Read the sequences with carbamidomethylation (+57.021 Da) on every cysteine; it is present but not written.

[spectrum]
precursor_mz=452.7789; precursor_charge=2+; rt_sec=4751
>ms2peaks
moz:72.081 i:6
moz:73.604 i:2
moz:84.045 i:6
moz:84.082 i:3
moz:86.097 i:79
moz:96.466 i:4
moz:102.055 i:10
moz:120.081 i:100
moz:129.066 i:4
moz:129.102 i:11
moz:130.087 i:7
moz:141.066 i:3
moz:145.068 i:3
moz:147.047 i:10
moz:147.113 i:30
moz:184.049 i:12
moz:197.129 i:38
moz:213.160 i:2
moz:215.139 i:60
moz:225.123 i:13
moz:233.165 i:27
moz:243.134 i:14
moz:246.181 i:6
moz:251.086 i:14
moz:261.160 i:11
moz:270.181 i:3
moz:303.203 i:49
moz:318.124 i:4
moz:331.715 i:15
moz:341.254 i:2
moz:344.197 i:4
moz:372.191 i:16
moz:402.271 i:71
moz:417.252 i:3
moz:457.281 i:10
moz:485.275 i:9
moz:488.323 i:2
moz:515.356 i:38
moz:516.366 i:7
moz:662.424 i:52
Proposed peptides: {"ELFIVGVK": "secure"}
Modifications: none; Elemental formula: C44H73N9O11; Error: +0.3 ppm; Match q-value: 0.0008; Protein: 40S ribosomal protein S7 (rps-7, C8CLU7); Position in protein: 42-49; Measured neutral mass: 903.543 Da; Residues the ladder does not order: E1-L2
Assignments:
- y(1), 147.113
- y(2), 246.181
- y(3), 303.203
- y(4), 402.271
- y(5), 515.356
- y(6), 662.424
- y(6)++, 331.715
- b(2), 243.134
- y(1)-H2O, 129.102
- y(1)-NH3, 130.087
- b(2)-H2O, 225.123
- b(3)-H2O, 372.191
- b(4)-H2O, 485.275
- a(1), 102.055
- a(2), 215.139
- internal IV, 213.160
- internal LF-CO, 233.165
- internal LF, 261.160
- internal IVG, 270.181
- internal FIVG, 417.252
- imm(V), 72.081
- imm(E-H2O), 84.045
- imm(K-NH3), 84.082
- imm(L/I), 86.097
- imm(F), 120.081

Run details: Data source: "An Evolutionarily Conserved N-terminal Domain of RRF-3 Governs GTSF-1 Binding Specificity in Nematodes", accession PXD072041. Species listed for the study: Caenorhabditis briggsae and Pristionchus pacificus. Gravid adult lysate immunoprecipitation; short SDS-PAGE run, in-gel trypsin digestion, StageTip desalting; nano-LC C18 94 min gradient on Q Exactive Plus, top 10 data-dependent acquisition, label-free quantification with MaxQuant. Sample details: material: whole animals (gravid adults); genotype: wild type; treatment: IgG control (rabbit IgG); time: adult; extract: immunoprecipitation. enzyme=trypsin. Instrument used: Q Exactive Plus. Fragmentation used: HCD.